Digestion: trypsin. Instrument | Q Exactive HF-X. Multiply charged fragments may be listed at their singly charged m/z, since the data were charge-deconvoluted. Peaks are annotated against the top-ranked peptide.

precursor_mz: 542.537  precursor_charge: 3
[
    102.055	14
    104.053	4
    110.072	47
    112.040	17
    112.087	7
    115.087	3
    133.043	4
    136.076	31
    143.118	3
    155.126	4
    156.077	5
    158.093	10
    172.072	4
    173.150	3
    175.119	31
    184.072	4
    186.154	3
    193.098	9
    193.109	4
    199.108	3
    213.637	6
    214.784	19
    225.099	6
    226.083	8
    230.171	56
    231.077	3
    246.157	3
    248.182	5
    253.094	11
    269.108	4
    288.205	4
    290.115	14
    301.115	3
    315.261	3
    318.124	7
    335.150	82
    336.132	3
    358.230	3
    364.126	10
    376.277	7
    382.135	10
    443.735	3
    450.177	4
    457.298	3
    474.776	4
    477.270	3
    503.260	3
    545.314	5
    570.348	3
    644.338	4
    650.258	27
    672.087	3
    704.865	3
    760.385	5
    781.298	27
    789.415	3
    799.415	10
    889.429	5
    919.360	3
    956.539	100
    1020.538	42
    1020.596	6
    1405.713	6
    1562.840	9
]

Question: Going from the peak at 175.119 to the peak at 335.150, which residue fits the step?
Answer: The two peaks differ by 160.031; this matches cysteine (C) with carbamidomethylation, residue mass 160.031.

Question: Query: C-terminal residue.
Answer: R, that is, arginine.

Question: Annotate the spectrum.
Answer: 175.119 [y1 +R], 335.150 [y2 +C(cam)], 450.177 [y3 +D], 290.115 [y4^2 +E], 650.258 [y5 +A], 781.298 [y6 +M], 301.115 [b3 +(ac)-SNG], 158.093 [y1-17], 318.124 [y2-17], 226.083 [b2-18], 102.055 [a1], 172.072 [internal NG], 225.099 [internal DH-28], 253.094 [internal DH], 269.108 [internal HM], 364.126 [internal EDH-18], 382.135 [internal EDH], 104.053 [immonium M], 110.072 [immonium H], 112.087 [immonium R-17], 133.043 [immonium C(cam)], 136.076 [immonium Y]

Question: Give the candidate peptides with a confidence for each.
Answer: (ac)-SNGYEDHMAEDC(cam)R
Chance of being right: 0.99

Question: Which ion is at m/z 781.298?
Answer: It is y6 at m/z 781.298: the last 6 residues (MAEDCR), charge 1+.

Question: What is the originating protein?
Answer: ELAV-like protein 1 (ELAVL1, Q15717), residues 2 to 14.